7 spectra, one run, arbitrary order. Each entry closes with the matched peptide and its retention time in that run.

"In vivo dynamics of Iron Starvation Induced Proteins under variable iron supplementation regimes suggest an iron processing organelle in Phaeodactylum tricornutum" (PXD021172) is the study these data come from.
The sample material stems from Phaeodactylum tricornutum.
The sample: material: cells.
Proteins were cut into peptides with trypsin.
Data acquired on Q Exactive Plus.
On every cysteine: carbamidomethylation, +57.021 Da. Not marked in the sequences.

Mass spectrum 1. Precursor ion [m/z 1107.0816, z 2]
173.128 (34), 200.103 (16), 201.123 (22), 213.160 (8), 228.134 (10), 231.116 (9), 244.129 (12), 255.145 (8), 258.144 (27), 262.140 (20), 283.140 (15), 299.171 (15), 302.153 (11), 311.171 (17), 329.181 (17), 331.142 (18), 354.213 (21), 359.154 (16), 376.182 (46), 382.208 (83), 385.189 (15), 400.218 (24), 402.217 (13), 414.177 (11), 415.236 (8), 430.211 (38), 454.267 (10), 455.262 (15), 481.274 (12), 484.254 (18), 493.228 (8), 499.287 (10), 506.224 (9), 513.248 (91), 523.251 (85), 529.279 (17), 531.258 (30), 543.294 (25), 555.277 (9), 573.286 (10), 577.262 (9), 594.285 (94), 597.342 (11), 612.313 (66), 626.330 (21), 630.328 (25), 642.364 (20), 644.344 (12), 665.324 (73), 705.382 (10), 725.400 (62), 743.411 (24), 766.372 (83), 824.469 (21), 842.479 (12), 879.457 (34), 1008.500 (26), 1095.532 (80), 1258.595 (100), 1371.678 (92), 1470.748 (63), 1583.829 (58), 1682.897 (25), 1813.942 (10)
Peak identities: 262.140 = y2, 376.182 = y3, 523.251 = y4, 594.285 = y5, 665.324 = y6, 766.372 = y7, 879.457 = y8, 1008.500 = y9, 1095.532 = y10, 1258.595 = y11, 1371.678 = y12, 1470.748 = y13, 1583.829 = y14, 1682.897 = y15, 1813.942 = y16, 201.123 = b2, 258.144 = b3, 329.181 = b4, 400.218 = b5, 531.258 = b6, 630.328 = b7, 743.411 = b8, 842.479 = b9, 244.129 = y2-H2O, 359.154 = y3-NH3, 506.224 = y4-NH3, 577.262 = y5-NH3, 311.171 = b4-H2O, 382.208 = b5-H2O, 513.248 = b6-H2O, 612.313 = b7-H2O, 725.400 = b8-H2O, 824.469 = b9-H2O, 173.128 = a2, 200.103 = int. GAA, 213.160 = int. VL, 228.134 = int. VGA, 231.116 = int. MV, 299.171 = int. VGAA, 302.153 = int. AMV, 331.142 = int. GAAM, 415.236 = int. AMVL, 493.228 = int. LYSE
Call: TVGAAMVLVLYSEITAAFNDK (99%)
Eluted at 106.5 min

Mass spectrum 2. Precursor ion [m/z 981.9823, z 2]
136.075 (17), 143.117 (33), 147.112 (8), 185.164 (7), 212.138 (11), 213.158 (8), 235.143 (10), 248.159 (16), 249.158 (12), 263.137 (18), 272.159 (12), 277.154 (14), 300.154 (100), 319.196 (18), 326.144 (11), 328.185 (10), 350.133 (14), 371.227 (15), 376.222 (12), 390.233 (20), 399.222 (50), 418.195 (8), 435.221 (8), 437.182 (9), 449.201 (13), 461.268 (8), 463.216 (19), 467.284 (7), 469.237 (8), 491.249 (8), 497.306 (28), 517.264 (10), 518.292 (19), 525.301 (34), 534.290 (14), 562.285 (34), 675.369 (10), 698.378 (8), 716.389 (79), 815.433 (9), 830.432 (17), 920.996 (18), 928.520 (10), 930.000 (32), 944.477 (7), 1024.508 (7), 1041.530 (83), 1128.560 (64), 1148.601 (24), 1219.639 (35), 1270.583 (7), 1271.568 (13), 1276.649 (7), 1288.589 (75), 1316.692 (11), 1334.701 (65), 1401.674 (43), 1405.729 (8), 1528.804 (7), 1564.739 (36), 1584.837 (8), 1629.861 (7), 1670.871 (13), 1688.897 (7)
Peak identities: 147.112 = y1, 248.159 = y2, 319.196 = y3, 390.233 = y4, 461.268 = y5, 518.292 = y6, 716.389 = y8, 830.432 = y9, 944.477 = y10, 1041.530 = y11, 1128.560 = y12, 1288.589 = y13, 1401.674 = y14, 1564.739 = y15, 300.154 = b3, 399.222 = b4, 562.285 = b5, 675.369 = b6, 698.378 = y8-H2O, 1024.508 = y11-NH3, 1270.583 = y13-H2O, 1271.568 = y13-NH3, 272.159 = a3, 371.227 = a4, 534.290 = a5, 185.164 = int. IV-CO, 213.158 = int. IV, 235.143 = int. VY-CO, 249.158 = int. YL-CO, 263.137 = int. VY, 277.154 = int. YL, 326.144 = int. PNN, 328.185 = int. DIV, 376.222 = int. IVY, 437.182 = int. YLC, 469.237 = int. PTGAAA, 491.249 = int. DIVY, 136.075 = imm. Y
Call: ADIVYLCSPNNPTGAAATK (99%)
Eluted at 44.3 min

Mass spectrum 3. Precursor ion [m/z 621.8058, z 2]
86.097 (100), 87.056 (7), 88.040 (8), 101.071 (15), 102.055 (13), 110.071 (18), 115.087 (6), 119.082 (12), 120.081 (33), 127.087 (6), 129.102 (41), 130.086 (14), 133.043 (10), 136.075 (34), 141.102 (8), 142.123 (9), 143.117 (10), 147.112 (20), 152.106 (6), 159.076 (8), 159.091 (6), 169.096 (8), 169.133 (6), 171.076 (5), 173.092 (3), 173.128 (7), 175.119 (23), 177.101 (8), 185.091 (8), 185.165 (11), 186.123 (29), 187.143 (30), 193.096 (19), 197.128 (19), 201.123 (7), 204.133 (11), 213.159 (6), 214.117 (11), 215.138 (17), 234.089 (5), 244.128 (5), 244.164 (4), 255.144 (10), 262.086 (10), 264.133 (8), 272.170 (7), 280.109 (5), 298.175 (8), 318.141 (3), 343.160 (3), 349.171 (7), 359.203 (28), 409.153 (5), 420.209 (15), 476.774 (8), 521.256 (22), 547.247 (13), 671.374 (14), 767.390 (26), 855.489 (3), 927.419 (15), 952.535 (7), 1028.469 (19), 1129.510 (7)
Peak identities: 147.112 = y1, 349.171 = y3, 420.209 = y4, 521.256 = y5, 767.390 = y7, 927.419 = y8, 1028.469 = y9, 1129.510 = y10, 215.138 = b2, 129.102 = y1-H2O, 130.086 = y1-NH3, 244.128 = y2-H2O, 197.128 = b2-H2O, 298.175 = b3-H2O, 187.143 = a2, 159.076 = int. AS, 173.092 = int. TA, 173.128 = int. VT-CO, 201.123 = int. VT, 234.089 = int. TC-CO, 262.086 = int. TC, 409.153 = int. TCF, 86.097 = imm. L/I, 88.040 = imm. D, 120.081 = imm. F, 133.043 = imm. C(cam)
Call: LTTCFVTASDK (99%)
Eluted at 32.8 min

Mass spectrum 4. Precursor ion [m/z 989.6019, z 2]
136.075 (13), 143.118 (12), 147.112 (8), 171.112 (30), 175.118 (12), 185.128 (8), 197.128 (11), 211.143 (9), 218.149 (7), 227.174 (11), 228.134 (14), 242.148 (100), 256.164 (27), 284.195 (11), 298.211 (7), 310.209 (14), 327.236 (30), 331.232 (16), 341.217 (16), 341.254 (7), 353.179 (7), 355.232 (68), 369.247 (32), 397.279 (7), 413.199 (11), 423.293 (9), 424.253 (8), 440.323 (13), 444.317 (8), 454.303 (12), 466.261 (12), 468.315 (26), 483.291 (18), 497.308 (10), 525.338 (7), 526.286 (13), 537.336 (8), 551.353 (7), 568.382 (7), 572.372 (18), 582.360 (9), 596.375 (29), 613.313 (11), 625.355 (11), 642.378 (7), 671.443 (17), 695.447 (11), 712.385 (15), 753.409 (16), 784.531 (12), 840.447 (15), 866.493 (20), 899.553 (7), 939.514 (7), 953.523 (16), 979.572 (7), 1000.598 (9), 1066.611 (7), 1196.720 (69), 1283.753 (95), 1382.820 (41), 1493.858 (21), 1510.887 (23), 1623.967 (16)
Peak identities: 147.112 = y1, 218.149 = y2, 331.232 = y3, 444.317 = y4, 572.372 = y5, 671.443 = y6, 784.531 = y7, 899.553 = y8, 1000.598 = y9, 1196.720 = y11, 1283.753 = y12, 642.378 = y12 2+, 1382.820 = y13, 1510.887 = y14, 1623.967 = y15, 171.112 = b2, 242.148 = b3, 355.232 = b4, 468.315 = b5, 596.375 = b6, 695.447 = b7, 1493.858 = y14-NH3, 143.118 = a2, 327.236 = a4, 440.323 = a5, 568.382 = a6, 185.128 = int. AL, 197.128 = int. PV, 227.174 = int. LL, 228.134 = int. QV, 256.164 = int. AAL, 298.211 = int. ALL, 341.217 = int. LQV, 369.247 = int. AALL, 413.199 = int. PVTD, 454.303 = int. LLQV, 526.286 = int. PVTDI, 625.355 = int. PVTDIV
Call: VAALLQVSPVTDIVQILAK (99%)
Eluted at 89.9 min

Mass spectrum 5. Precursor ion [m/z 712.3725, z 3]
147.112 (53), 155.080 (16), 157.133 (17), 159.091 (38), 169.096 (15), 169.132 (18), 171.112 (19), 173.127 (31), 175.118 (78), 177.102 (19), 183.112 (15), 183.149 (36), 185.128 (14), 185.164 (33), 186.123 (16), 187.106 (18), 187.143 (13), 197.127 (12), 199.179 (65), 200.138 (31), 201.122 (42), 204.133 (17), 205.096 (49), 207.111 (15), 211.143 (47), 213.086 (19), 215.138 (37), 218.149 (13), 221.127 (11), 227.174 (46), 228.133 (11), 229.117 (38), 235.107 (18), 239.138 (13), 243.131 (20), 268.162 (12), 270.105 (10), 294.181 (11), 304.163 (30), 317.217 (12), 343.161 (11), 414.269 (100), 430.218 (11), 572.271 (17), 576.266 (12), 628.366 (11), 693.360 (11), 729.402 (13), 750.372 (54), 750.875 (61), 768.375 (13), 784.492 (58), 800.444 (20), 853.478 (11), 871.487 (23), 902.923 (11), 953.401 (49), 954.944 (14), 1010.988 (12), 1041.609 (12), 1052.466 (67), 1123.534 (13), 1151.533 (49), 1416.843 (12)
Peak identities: 147.112 = y1, 317.217 = y3, 414.269 = y4, 628.366 = y6, 729.402 = y7, 800.444 = y8, 871.487 = y9, 953.401 = b7, 1052.466 = b8, 1151.533 = b9, 576.266 = b9 2+, 853.478 = y9-H2O, 1123.534 = a9
Call: EEFREFDVVIAATDVPGIK (98%)
Eluted at 67.9 min

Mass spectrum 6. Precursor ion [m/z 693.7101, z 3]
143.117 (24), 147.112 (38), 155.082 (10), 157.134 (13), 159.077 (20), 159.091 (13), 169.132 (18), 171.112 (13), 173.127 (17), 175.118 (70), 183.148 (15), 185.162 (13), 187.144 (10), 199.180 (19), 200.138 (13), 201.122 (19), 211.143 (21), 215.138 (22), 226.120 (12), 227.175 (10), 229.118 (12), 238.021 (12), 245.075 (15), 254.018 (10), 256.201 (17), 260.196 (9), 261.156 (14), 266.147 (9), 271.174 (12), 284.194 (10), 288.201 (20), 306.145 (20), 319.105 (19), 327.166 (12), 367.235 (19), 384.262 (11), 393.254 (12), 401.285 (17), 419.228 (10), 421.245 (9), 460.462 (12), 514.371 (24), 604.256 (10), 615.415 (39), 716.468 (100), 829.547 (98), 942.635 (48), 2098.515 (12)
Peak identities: 175.118 = y1, 288.201 = y2, 401.285 = y3, 514.371 = y4, 615.415 = y5, 716.468 = y6, 829.547 = y7, 942.635 = y8, 159.077 = b2, 319.105 = b3, 271.174 = y2-NH3, 384.262 = y3-NH3, 604.256 = b6-H2O, 187.144 = int. LT-CO, 199.180 = int. LL-CO, 215.138 = int. LT, 227.175 = int. LL, 245.075 = int. DE, 306.145 = int. FGT
Call: SACVGFGTDELLLTTLLIR (99%)
Eluted at 90.0 min

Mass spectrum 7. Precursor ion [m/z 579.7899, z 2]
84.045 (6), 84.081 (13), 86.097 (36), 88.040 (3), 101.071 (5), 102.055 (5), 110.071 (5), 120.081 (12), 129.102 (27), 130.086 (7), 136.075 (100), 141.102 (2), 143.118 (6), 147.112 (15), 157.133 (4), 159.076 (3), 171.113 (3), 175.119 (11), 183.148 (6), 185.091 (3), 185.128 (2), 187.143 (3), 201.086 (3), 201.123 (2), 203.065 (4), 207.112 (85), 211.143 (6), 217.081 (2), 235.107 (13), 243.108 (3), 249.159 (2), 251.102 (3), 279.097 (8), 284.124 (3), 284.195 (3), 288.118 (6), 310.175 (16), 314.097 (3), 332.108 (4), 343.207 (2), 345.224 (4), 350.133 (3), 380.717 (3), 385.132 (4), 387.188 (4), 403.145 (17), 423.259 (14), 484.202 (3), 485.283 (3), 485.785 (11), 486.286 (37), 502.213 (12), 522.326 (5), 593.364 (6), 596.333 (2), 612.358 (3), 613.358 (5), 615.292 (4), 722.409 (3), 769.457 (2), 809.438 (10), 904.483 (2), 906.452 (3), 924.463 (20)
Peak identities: 147.112 = y1, 310.175 = y2, 423.259 = y3, 522.326 = y4, 593.364 = y5, 722.409 = y6, 809.438 = y7, 924.463 = y8, 235.107 = b2, 350.133 = b3, 129.102 = y1-H2O, 130.086 = y1-NH3, 906.452 = y8-H2O, 207.112 = a2, 143.118 = int. AV-CO, 171.113 = int. AV, 201.086 = int. EA, 203.065 = int. DS, 217.081 = int. SE, 251.102 = int. YD-CO, 279.097 = int. YD, 284.195 = int. AVL, 288.118 = int. SEA, 314.097 = int. DSE-H2O, 332.108 = int. DSE, 387.188 = int. SEAV, 403.145 = int. DSEA, 84.045 = imm. E-H2O, 84.081 = imm. K-NH3, 86.097 = imm. L/I, 88.040 = imm. D, 102.055 = imm. E, 136.075 = imm. Y
Call: AYDSEAVLYK (99%)
Eluted at 33.4 min